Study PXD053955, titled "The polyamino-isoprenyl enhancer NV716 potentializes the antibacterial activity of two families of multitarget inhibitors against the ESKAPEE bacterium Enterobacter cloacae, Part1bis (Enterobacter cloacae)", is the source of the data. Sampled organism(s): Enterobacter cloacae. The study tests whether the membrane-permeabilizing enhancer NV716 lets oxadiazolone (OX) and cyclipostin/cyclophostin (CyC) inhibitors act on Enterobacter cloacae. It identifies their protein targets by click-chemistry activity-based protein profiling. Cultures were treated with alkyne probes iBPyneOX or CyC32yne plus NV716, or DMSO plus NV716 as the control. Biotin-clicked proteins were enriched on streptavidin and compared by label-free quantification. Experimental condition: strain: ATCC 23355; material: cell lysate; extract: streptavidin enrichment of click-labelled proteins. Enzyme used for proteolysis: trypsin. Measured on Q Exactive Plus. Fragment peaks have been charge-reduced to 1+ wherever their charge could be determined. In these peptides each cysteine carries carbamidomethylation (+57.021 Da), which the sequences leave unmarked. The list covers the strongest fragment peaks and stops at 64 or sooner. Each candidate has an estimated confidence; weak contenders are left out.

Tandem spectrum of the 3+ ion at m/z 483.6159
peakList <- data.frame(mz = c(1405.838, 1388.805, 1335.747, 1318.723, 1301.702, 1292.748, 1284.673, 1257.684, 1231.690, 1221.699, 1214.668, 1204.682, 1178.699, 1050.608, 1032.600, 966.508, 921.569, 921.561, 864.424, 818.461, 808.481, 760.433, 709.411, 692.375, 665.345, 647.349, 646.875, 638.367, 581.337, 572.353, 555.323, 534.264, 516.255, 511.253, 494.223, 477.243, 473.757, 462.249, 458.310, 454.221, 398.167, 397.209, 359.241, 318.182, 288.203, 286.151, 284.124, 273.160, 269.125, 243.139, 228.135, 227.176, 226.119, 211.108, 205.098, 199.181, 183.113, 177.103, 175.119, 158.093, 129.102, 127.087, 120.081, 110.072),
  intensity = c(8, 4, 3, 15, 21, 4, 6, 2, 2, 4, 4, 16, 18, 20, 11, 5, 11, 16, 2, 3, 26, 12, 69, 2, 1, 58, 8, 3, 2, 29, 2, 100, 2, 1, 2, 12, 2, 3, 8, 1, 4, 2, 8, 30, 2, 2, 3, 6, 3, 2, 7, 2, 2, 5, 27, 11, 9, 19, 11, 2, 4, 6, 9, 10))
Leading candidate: LNK[Carbamyl]ELVHNVALR
Certainty: 0.90
Other candidates: none
Modified residues: carbamylation on K3
Molecular formula: C63H109N21O18
Precursor error: -0.1 ppm
Intensity explained: 38%
Backbone bonds with an ion: 11 of 11
Order taken from the database: none
Explained peaks: imm H (110.072) | y1-NH3+ (158.093) | y1+ (175.119) | b2-NH3+ (211.108) | b2+ (228.135) | y2+ (288.203) | y3+ (359.241) | y4+ (458.310) | b4-NH3+ (511.253) | y5-NH3+ (555.323) | y5+ (572.353) | y6+ (709.411) | y7+ (808.481) | y8+ (921.561) | y9-H2O+ (1032.600) | y9+ (1050.608) | y10-NH3+ (1204.682) | y10+ (1221.699) | y11-NH3+ (1318.723) | y11+ (1335.747)